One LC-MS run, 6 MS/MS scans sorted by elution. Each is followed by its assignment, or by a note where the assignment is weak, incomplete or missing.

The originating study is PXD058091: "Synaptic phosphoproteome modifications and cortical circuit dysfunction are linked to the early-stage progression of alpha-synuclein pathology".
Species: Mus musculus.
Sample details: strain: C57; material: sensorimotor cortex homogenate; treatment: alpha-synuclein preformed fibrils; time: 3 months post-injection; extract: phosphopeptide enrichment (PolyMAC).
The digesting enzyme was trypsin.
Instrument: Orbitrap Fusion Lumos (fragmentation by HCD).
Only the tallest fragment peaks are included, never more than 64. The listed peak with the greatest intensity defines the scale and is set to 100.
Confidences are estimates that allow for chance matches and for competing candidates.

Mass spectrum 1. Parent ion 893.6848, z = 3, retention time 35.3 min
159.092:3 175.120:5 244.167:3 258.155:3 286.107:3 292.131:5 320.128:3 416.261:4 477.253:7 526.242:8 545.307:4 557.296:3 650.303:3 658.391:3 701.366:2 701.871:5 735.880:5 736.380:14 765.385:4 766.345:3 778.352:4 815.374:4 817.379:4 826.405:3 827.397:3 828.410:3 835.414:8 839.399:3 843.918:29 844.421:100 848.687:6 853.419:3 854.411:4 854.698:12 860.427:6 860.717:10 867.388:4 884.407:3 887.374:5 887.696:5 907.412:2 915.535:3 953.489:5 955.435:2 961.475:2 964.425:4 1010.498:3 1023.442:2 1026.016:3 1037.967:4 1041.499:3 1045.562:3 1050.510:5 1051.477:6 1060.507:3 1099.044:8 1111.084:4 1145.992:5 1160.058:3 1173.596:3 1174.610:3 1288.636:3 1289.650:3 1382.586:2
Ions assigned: nothing assigned
Sequence: unknown

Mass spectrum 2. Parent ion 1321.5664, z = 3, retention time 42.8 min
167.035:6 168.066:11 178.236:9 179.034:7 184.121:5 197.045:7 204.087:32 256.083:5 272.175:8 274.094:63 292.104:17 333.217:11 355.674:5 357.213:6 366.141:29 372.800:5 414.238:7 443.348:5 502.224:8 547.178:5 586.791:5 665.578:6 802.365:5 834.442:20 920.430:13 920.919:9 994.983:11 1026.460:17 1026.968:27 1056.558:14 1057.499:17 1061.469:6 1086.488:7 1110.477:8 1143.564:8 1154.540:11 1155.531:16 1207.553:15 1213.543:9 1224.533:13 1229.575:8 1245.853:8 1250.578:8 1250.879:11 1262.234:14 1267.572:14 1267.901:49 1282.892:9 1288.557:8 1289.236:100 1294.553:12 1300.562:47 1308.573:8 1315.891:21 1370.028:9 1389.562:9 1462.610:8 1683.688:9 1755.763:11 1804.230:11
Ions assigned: 333.217 -> y3 +SVK, 834.442 -> y7, 1207.553 -> y10 +PEM(+15.99), 920.430 -> y16^2, 1026.460 -> y18^2 +PD, 1288.557 -> y22^2, 357.213 -> b3 +DLK, 414.238 -> b4 +G, 1057.499 -> b10, 1155.531 -> b23-98^2, 1370.028 -> b26-17^2, 1315.891 -> p-17^3, 1026.968 -> y18^2 M+1
Sequence: DLKGPSSQEDESGGLEDS(+79.97)PDRGAC(+57.02)STPEM(+15.99)PQFESVK
Confidence in the match: 70%
Alternative assignments: DLKGPSSQEDES(+79.97)GGLEDSPDRGAC(+57.02)STPEM(+15.99)PQFESVK 15%

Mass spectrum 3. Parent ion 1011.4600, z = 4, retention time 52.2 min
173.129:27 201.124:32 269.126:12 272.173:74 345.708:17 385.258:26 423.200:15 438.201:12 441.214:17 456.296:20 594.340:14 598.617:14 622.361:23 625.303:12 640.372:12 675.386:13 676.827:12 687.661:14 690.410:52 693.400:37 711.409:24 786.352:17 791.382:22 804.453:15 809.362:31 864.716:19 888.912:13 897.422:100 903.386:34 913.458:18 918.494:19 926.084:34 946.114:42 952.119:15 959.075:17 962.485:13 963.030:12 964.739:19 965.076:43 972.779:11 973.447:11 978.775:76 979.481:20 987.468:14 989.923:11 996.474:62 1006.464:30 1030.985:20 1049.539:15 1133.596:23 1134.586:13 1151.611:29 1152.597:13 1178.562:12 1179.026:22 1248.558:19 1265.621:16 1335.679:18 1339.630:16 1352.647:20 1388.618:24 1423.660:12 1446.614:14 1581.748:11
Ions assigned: 272.173 -> y2 +PR, 385.258 -> y3 +I, 456.296 -> y4 +A, 690.410 -> y6 +PH, 345.708 -> y6^2, 804.453 -> y7 +N, 918.494 -> y8 +N, 1049.539 -> y9 +M, 1265.621 -> y11 +SE, 1352.647 -> y12 +S, 676.827 -> y12^2, 1581.748 -> y15 +GTA, 791.382 -> y15^2, 897.422 -> y17^2 +PD, 598.617 -> y17^3, 996.474 -> y19^2 +PT, 1179.026 -> y22^2 +PTS(+79.97), 786.352 -> y22^3, 903.386 -> y25^3 +PSS(+79.97), 1446.614 -> y27^2 +PS, 964.739 -> y27^3, 1248.558 -> y37^3, 201.124 -> b2 +TV, 640.372 -> b7, 711.409 -> b8 +A, 1151.611 -> b13, 888.912 -> y17-17^2, 987.468 -> y19-18^2, 1030.985 -> y20-98^2, 622.361 -> b7-18, 693.400 -> b8-18, 1133.596 -> b13-18, 1134.586 -> b13-17, 173.129 -> a2, 269.126 -> internal PGN, 441.214 -> internal PGNTA, 965.076 -> y27^3 M+1
Sequence: TVVGPSVAPGNTAPSPSS(+79.97)PTS(+79.97)PTPDGTASSEMNNPHAIPR
Confidence in the match: 50%
Alternative assignments: TVVGPSVAPGNTAPS(+79.97)PSSPTS(+79.97)PTPDGTASSEMNNPHAIPR 25%; TVVGPSVAPGNTAPSPS(+79.97)SPTS(+79.97)PTPDGTASSEMNNPHAIPR 10%; TVVGPSVAPGNTAPSPSS(+79.97)PTSPT(+79.97)PDGTASSEMNNPHAIPR 5%

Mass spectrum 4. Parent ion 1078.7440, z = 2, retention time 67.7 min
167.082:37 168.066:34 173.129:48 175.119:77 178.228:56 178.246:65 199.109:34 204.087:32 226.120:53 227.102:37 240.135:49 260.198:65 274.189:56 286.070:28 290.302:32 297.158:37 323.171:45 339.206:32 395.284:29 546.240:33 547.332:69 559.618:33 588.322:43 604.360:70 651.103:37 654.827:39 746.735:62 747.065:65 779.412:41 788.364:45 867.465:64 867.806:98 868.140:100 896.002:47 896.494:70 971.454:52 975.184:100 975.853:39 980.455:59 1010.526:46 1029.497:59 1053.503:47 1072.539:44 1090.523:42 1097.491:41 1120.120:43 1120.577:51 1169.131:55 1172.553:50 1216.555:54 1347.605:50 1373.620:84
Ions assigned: nothing assigned
Sequence: no peptide assigned

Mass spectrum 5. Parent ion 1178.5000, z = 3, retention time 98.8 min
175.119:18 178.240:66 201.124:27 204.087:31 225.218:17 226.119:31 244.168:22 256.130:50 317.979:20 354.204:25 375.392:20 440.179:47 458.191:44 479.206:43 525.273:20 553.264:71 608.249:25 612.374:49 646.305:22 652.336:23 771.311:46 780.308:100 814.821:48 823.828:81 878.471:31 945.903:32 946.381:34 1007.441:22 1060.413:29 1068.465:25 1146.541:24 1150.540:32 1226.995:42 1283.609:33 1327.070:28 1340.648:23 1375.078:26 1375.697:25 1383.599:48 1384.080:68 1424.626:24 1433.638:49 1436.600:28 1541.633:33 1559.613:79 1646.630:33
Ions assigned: 175.119 -> y1 +R, 479.206 -> y4 +GC(+57.02)S, 608.249 -> y5 +E, 1060.413 -> y9, 1559.613 -> y14, 780.308 -> y14^2, 1646.630 -> y15 +S, 823.828 -> y15^2, 945.903 -> y17^2 +ML, 1383.599 -> y25^2, 771.311 -> y14-18^2, 814.821 -> y15-18^2, 1375.078 -> y25-17^2, 1424.626 -> y26-17^2, 256.130 -> b3-98, 458.191 -> b5-98, 201.124 -> internal SL
Sequence: S(+79.97)SVSDLVNSLTSEMLMLSPGSEEDEAHEGC(+57.02)SR
Confidence in the match: 35%
Alternative assignments: SSVS(+79.97)DLVNSLTSEMLMLSPGSEEDEAHEGC(+57.02)SR 25%; SS(+79.97)VSDLVNSLTSEMLMLSPGSEEDEAHEGC(+57.02)SR 20%

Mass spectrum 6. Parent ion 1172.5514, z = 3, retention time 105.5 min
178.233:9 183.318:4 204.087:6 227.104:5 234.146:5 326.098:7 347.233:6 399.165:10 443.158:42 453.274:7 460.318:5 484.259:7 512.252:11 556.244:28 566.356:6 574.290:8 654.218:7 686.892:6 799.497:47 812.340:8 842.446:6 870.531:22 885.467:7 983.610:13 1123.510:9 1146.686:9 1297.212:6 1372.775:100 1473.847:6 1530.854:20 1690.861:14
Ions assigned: nothing assigned
Sequence: unidentified